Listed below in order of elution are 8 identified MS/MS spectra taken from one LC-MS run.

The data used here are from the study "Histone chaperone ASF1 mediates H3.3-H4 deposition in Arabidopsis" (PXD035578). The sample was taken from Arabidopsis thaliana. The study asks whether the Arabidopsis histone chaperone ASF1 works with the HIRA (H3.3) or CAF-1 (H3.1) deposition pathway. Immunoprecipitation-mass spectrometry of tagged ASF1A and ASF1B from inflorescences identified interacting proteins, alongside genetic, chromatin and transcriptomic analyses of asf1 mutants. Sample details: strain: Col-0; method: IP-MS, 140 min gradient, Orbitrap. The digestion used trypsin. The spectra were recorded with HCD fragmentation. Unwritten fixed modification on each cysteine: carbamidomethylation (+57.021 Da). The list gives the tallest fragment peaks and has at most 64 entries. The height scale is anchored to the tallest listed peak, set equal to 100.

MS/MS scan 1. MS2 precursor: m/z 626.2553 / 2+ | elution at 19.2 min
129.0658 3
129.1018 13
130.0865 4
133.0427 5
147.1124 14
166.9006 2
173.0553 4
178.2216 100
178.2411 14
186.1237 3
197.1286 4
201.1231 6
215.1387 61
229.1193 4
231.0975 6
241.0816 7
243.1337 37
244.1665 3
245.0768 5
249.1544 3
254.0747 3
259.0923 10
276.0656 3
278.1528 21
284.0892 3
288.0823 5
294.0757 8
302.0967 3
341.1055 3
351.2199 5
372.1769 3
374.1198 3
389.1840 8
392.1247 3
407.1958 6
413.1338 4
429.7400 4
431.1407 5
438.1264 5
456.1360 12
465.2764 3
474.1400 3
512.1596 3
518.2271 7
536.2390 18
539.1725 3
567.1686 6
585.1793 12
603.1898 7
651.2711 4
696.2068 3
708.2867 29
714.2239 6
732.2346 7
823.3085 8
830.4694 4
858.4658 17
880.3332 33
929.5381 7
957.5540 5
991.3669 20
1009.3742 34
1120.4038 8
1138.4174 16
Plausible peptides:
#1 LEEGDGDEEMK - 0.99
Precursor error: -1.0 ppm
Stretches of unproven order: none
Explained peaks: a2 at 215.1387; b2 at 243.1337; y9 at 1009.3742; y8 at 880.3332; y6 at 708.2867; y2 at 278.1528; y9-18 at 991.3669; y4 at 536.2390; y10 at 1138.4174; y1 at 147.1124; y1-18 at 129.1018; internal EE at 259.0923; y10-18 at 1120.4038; y3-18 at 389.1840; y7 at 823.3085; internal EE-18 at 241.0816; y4-18 at 518.2271; y3 at 407.1958; internal EE-28 at 231.0975; internal DE at 245.0768; internal EEGD at 431.1407; internal DGD at 288.0823; internal GD at 173.0553; y5 at 651.2711; y1-17 at 130.0865; internal DEE at 374.1198; internal EGD-18 at 284.0892; internal EGD at 302.0967; b3 at 372.1769

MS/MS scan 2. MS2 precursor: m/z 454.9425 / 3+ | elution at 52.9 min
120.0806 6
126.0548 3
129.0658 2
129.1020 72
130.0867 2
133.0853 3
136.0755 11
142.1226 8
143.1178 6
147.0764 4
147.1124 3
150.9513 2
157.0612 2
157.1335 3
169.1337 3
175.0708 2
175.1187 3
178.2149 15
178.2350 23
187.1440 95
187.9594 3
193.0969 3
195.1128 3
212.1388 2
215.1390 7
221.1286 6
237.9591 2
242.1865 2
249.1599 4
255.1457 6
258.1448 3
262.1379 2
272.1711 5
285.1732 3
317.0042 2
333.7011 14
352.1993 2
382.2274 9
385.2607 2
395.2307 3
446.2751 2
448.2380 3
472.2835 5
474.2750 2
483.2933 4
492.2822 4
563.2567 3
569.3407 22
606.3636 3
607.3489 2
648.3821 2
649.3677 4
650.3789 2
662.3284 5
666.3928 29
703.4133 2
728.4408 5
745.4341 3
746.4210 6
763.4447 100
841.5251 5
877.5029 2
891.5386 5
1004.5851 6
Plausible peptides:
#1 TISGIKPPPSLPR - 0.99
Precursor error: +1.9 ppm
Stretches of unproven order: T1-I2, S3-I5
Explained peaks: y7 at 763.4447; a2 at 187.1440; y6 at 666.3928; y5 at 569.3407; y6^2 at 333.7011; y7^2 at 382.2274; b2 at 215.1390; y7-17 at 746.4210; y2-17 at 255.1457; b5 at 472.2835; b9 at 891.5386; y2 at 272.1711; y6-17 at 649.3677; internal PPPSL at 492.2822; y1 at 175.1187; internal ISG at 258.1448; y5^2 at 285.1732; internal PP at 195.1128; y7-18 at 745.4341; internal PPSL at 395.2307; internal IK at 242.1865; b9^2 at 446.2751; y3 at 385.2607; y6-18 at 648.3821

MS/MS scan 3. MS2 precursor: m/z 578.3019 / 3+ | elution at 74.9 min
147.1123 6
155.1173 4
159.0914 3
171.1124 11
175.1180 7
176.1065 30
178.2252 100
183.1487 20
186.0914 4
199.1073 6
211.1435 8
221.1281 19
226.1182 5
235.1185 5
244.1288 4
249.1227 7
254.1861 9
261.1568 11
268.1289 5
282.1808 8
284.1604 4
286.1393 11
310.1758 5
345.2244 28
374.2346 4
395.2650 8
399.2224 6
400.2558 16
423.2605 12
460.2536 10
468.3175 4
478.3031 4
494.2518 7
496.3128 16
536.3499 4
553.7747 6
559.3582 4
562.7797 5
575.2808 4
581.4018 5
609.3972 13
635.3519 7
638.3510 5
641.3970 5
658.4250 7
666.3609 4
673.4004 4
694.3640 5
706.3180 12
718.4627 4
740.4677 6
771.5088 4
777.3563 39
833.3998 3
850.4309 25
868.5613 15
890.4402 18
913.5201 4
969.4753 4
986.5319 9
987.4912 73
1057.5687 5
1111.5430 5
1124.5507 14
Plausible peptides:
#1 FTPTSIVHPDTYLNK - 0.99
Precursor error: +0.4 ppm
Stretches of unproven order: F1-T2, T4-V7, P9-D10, T11-Y12
Explained peaks: y8 at 987.4912; y7 at 850.4309; a2 at 221.1281; internal PTS at 286.1393; y2 at 261.1568; y8^2 at 494.2518; internal PTSIVH at 635.3519; b2 at 249.1227; internal PTSI at 399.2224; y1 at 147.1123; internal PTS-18 at 268.1289; y12^2 at 694.3640; y5 at 638.3510; y3 at 374.2346; y2-17 at 244.1288; y8-18 at 969.4753; y7-17 at 833.3998

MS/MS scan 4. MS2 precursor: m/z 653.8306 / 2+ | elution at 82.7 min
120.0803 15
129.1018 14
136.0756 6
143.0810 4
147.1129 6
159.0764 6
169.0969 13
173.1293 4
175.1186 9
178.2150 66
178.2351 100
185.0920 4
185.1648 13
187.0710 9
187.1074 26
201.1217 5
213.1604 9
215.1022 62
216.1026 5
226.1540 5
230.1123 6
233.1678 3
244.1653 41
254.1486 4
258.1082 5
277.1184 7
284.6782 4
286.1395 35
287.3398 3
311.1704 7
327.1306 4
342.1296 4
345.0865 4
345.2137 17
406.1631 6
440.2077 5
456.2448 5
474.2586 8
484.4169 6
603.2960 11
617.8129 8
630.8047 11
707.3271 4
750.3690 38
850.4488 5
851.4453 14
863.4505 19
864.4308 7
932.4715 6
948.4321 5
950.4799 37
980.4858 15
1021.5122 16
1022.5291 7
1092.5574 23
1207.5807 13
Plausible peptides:
#1 VDAASLFEETPK - 0.99
Precursor error: +1.1 ppm
Stretches of unproven order: none
Explained peaks: b2 at 215.1022; y2 at 244.1653; y6 at 750.3690; y8 at 950.4799; b3 at 286.1395; a2 at 187.1074; y10 at 1092.5574; y7 at 863.4505; y3 at 345.2137; y9 at 1021.5122; immonium F at 120.0803; y1-18 at 129.1018; y11 at 1207.5807; y5 at 603.2960; internal DA at 187.0710; y4 at 474.2586; internal FE at 277.1184; internal AS at 159.0764; internal AAS at 230.1123; internal FEE at 406.1631; y1 at 147.1129; y8-18 at 932.4715; y4-18 at 456.2448; internal DAA at 258.1082; internal SL at 201.1217; y2-18 at 226.1540; internal SL-28 at 173.1293; internal AA at 143.0810

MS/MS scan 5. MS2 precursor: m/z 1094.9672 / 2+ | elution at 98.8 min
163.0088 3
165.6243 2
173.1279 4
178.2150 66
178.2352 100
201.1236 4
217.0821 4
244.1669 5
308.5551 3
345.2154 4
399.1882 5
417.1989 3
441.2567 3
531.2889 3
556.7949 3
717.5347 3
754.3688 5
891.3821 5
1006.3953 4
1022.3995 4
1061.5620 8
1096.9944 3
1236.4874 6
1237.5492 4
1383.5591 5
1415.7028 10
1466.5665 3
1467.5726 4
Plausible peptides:
#1 SLSELEM[+15.9949]FTEDGENMDTPK - 0.90
Precursor error: +0.5 ppm
Stretches of unproven order: S1-L2, S3-E4, L5-M7, T9-E10, G12-D16, P18-K19
Explained peaks: y11 at 1236.4874; y2 at 244.1669; b4-18 at 399.1882; y12 at 1383.5591; y8 at 891.3821; y9 at 1006.3953; b2 at 201.1236; a2 at 173.1279; y3 at 345.2154; b4 at 417.1989

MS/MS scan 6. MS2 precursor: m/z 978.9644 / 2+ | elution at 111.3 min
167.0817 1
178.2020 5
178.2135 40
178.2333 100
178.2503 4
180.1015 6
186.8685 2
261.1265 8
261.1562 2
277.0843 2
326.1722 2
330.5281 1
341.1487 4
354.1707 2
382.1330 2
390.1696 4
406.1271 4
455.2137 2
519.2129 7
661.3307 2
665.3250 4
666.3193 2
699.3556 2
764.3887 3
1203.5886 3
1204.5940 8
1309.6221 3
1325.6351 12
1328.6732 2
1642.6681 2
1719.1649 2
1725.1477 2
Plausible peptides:
#1 LM[+15.9949]EEIPTFSEVFQENK - 0.90
Precursor error: -2.2 ppm
Stretches of unproven order: L1-M2, P6-E10, F12-E14, N15-K16
Explained peaks: y11 at 1325.6351; b2 at 261.1265; b4 at 519.2129; y5 at 665.3250; b3 at 390.1696; y6 at 764.3887; y2 at 261.1562; b3-64 at 326.1722; b4-64 at 455.2137

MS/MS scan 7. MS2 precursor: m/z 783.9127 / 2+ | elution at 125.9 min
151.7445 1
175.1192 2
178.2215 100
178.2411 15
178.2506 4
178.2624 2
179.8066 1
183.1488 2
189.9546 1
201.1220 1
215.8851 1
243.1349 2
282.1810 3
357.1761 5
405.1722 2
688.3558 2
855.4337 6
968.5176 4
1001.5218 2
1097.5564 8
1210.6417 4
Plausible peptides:
#1 IDQLEIFQEYLR - 0.90
Precursor error: +1.2 ppm
Stretches of unproven order: I1-Q3, F7-L11
Explained peaks: y8 at 1097.5564; y6 at 855.4337; b3 at 357.1761; y9 at 1210.6417; y7 at 968.5176; y1 at 175.1192; a2 at 201.1220

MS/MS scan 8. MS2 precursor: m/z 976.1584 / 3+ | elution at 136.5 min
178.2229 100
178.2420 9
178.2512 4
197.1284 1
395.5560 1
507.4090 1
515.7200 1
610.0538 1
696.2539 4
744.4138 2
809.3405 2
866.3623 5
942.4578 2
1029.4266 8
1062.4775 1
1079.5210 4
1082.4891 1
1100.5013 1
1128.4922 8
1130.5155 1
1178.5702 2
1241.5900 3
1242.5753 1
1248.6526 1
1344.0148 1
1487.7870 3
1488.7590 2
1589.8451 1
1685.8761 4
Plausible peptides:
#1 HEDAENIGYVIPTPVIVHFIQDYEK - 0.90
Precursor error: -0.5 ppm
Stretches of unproven order: H1-N6, P12-T13, P14-I16, F19-K25
Explained peaks: b9 at 1029.4266; b10 at 1128.4922; b8 at 866.3623; y14 at 1685.8761; y8 at 1079.5210; b6 at 696.2539; b11 at 1241.5900; y12 at 1487.7870; b7 at 809.3405; y7 at 942.4578; y9 at 1178.5702; a10 at 1100.5013; y8-17 at 1062.4775